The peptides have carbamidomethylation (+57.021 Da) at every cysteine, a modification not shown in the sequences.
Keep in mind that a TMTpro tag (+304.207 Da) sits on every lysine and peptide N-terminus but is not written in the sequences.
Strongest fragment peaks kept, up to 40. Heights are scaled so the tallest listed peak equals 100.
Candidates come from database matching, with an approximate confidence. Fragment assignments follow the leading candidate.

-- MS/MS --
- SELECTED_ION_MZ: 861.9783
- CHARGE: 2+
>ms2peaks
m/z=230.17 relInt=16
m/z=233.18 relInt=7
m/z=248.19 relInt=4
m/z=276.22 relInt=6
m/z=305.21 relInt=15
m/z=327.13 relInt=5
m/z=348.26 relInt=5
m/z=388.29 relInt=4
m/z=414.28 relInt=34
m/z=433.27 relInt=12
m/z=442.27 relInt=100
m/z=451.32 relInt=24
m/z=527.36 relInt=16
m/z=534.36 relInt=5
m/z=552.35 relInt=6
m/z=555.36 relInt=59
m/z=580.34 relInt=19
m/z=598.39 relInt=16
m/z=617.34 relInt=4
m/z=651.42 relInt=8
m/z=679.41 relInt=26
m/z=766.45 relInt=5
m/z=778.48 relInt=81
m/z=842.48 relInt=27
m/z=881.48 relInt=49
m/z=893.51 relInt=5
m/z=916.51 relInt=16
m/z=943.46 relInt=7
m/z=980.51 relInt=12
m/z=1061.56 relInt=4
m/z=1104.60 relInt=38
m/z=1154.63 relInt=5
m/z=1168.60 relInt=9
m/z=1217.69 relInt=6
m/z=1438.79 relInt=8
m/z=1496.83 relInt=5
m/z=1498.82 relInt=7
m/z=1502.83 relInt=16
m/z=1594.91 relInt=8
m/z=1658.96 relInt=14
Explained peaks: 451.32 is y1 +K, 598.39 is y2 +F, 842.48 is y4 +PM(ox), 1168.60 is y7 +PND, 442.27 is b1 +H, 555.36 is b2 +L, 766.45 is b4 +PN, 881.48 is b5 +D, 778.48 is y4-CH4SO, 893.51 is y5-CH4SO, 1104.60 is y7-CH4SO, 1217.69 is y8-CH4SO, 1061.56 is b7-CH4SO, 414.28 is a1, 527.36 is a2, 327.13 is internal PND, 305.21 is whole tag
Sequence: HLPNDPM(ox)FK, firm, 99%
Cleavages seen: 6 of 8 | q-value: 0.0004 | Measured neutral mass: 1721.942 Da

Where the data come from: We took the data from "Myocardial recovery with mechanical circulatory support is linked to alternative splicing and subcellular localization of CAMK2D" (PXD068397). Sample from Homo sapiens. The digestion used trypsin. Measurements were performed with Q Exactive HF-X as the instrument. The software merged each recognised isotope cluster into one peak at charge 1.